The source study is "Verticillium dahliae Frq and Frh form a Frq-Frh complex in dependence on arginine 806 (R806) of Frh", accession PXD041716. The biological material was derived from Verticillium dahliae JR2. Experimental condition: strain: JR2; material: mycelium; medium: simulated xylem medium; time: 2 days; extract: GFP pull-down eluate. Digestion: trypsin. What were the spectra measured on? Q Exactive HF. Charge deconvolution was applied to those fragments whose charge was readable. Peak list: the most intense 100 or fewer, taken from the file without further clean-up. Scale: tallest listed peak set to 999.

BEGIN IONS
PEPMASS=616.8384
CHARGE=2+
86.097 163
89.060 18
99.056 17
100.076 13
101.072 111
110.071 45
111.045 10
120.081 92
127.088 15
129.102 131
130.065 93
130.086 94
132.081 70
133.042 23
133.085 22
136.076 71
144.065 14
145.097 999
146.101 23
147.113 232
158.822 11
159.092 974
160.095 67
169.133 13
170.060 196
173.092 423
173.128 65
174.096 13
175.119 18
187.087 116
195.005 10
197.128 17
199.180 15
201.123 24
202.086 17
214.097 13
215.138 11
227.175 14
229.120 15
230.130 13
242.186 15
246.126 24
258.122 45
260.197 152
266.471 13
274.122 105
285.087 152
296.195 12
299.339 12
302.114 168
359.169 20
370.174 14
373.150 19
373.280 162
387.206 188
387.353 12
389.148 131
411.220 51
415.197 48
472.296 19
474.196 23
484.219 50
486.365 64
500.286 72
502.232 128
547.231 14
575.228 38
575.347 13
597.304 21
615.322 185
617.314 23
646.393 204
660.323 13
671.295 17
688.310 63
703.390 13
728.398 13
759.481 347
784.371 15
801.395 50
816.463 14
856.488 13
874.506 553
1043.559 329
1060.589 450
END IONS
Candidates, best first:
1) TAWDLC(cam)ILLK [very strong]
Mods: carbamidomethylation on C6
Molecular formula: C57H93N13O15S
Theoretical neutral mass: 1231.6635 Da
Error: -1.0 ppm
Explained intensity: 78%
Backbone bonds with an ion: 8 of 9
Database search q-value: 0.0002
From protein: Ornithine aminotransferase (BJF96_g1823, A0A2J8F4Y4)
Location: 385-394
Precursor neutral mass: 1231.662 Da
Ions assigned: imm L/I (86.097), y1-H2O (129.102), y1-NH3 (130.086), imm C(cam) (133.042), a2 (145.097), a2+i (146.101), y1 (147.113), imm W (159.092), imm W+i (160.095), b2 (173.092), b2+i (174.096), int. IL-CO (199.180), int. DL-CO (201.123), int. IL (227.175), int. DL (229.120), int. AW-CO (230.130), y2-H2O (242.186), int. LC(cam)-CO (246.126), int. AW (258.122), y2 (260.197), int. LC(cam) (274.122), int. WD (302.114), b3 (359.169), int. AWD (373.150), y3 (373.280), int. LC(cam)I (387.206), int. DLC(cam) (389.148), int. WDL (415.197), b4 (474.196), y4 (486.365), int. LC(cam)IL (500.286), int. DLC(cam)I (502.232), int. WDLC(cam) (575.228), y5 (646.393), y6 (759.481), y7-H2O (856.488), y7 (874.506), y8-NH3 (1043.559), y8 (1060.589)